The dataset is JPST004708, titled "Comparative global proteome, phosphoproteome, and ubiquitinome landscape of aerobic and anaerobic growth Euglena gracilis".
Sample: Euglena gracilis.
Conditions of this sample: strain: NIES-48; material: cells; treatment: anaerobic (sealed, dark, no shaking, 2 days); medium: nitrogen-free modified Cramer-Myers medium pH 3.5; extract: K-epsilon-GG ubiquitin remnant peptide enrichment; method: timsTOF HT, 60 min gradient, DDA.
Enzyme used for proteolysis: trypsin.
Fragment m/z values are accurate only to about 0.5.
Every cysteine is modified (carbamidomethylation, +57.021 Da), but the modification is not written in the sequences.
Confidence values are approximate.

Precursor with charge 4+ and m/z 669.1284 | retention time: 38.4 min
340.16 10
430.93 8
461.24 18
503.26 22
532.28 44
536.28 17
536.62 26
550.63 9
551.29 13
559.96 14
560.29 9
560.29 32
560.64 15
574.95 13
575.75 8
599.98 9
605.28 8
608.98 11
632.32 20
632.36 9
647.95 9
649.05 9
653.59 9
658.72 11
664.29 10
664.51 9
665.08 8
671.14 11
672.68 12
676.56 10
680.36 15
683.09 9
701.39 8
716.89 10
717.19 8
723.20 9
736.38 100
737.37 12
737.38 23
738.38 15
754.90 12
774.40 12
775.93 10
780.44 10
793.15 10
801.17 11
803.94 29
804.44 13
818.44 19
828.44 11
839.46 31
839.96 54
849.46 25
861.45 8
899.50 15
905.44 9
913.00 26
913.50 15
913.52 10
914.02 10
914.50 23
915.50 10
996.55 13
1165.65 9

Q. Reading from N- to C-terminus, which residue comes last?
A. Lysine, symbol K.

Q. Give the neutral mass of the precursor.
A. Neutral mass: 2672.484 Da; formula: (m/z − 1.00728) × 4.

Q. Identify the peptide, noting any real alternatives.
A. LKEAEIKHARLAM[Oxidation]VAFLGFATAAAK
Conf.: 98%

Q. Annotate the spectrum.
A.
461.24 → y5
532.28 → y6
560.29 → b15^3
736.38 → y8
737.37 → y8 M+1
803.94 → b14^2
839.96 → b15^2
849.46 → y9
913.00 → b16^2
996.55 → y10

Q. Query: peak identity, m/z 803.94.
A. m/z 803.94 is b14^2: the first 14 residues (LKEAEIKHARLAMV), charge 2+.